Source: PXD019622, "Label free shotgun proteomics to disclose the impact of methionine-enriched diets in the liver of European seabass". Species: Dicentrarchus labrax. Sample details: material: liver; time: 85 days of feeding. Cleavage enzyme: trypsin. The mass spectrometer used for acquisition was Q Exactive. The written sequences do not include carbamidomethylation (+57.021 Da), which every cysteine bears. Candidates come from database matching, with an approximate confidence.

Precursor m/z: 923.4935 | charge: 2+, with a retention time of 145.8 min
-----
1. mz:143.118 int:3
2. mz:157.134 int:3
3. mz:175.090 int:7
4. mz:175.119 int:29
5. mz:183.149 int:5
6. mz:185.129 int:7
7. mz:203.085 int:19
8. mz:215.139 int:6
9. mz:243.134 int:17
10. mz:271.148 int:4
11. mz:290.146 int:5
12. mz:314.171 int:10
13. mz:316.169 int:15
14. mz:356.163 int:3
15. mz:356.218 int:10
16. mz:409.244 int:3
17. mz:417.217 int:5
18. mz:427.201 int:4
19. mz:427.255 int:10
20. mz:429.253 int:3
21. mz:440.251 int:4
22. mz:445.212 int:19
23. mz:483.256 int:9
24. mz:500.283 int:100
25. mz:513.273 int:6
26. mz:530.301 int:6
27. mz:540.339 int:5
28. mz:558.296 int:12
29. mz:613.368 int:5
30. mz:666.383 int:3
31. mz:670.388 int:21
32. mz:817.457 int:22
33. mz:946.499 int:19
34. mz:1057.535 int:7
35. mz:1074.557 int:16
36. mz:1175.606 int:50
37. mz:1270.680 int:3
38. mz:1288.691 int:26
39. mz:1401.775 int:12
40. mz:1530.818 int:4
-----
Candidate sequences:
  MALELLTQEFGIPIDR - 99%
Mods: none | Molecular formula: C83H136N20O25S | Calculated monoisotopic mass: 1844.9706 Da | Precursor error: +1.0 ppm | Share of listed intensity explained: 93% | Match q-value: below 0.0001 | From protein: Alanine--tRNA ligase (AARS, A0A8C4ETP0) | Order taken from the database: M1-A2, P13-I14
Marked peaks: y1 = 175.119, y2 = 290.146, y4 = 500.283, y5 = 613.368, y6 = 670.388, y7 = 817.457, y8 = 946.499, y9 = 1074.557, y10 = 1175.606, y11 = 1288.691, y12 = 1401.775, y13 = 1530.818, b2 = 203.085, b3 = 316.169, b4 = 445.212, b5 = 558.296, y4-17 = 483.256, y9-17 = 1057.535, y11-18 = 1270.680, b4-18 = 427.201, a2 = 175.090, a4 = 417.217, a5 = 530.301, int(AL-28) = 157.134, int(AL) = 185.129, int(LT) = 215.139, int(LE) = 243.134, int(ALE) = 314.171, int(LEL) = 356.218, int(ALEL) = 427.255